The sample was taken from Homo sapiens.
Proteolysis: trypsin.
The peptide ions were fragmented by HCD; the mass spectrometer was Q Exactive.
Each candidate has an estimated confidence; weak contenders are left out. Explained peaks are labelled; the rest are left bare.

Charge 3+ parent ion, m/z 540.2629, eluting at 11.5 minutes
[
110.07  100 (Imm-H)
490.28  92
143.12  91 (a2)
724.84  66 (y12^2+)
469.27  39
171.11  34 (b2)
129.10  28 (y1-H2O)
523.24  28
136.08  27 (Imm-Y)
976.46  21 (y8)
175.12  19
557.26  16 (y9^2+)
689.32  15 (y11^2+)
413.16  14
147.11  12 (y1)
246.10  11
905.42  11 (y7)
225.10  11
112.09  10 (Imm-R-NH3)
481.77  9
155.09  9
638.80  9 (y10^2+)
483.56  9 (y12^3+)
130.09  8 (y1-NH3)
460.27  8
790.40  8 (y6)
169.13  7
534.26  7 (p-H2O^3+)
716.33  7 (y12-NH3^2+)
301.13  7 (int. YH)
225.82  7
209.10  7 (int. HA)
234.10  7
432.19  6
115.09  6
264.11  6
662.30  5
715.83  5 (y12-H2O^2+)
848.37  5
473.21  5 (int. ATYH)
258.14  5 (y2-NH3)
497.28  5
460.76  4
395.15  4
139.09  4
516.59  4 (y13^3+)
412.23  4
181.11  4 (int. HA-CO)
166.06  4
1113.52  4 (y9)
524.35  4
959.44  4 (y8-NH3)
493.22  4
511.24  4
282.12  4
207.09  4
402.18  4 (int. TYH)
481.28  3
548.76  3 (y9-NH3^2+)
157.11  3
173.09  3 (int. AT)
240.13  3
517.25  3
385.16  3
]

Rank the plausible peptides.
AVATYHAN(deam)TEREQK
Match confidence: good
Not ruled out: none